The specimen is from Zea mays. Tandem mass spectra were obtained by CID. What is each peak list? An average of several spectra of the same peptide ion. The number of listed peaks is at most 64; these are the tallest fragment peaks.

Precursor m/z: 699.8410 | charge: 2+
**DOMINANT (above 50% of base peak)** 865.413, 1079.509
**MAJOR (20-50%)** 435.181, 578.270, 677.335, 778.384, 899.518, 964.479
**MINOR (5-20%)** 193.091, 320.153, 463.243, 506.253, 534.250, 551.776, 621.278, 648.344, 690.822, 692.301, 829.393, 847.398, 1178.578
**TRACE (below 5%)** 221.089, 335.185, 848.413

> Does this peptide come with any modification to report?
The answer is no.

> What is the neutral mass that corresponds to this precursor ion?
With 1.00728 as the proton mass, (m/z − 1.00728) × 2 = 1397.667 Da.

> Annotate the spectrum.
865.41 y9; 1079.51 y11; 778.38 y8; 435.18 b4; 964.48 y10; 578.27 y6; 677.34 y7; 534.25 b5; 1178.58 y12; 506.25 a5; 320.15 b3; 847.40 y9-H2O; 621.28 b6; 463.24 y5; 690.82 precursor-H2O++; 193.09 a2; 221.09 b2; 335.19 y3; 848.41 y9-H2O 13C

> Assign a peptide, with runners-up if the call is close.
GYVDVSTVDGATSK 99%

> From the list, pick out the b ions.
b2, b3, b4, b5 and b6.

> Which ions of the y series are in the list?
y3, y5, y6, y7, y8, y9, y10, y11 and y12.

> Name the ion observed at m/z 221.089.
Assignment for m/z 221.089: b2, i.e. the first 2 residues (GY), charge 1+.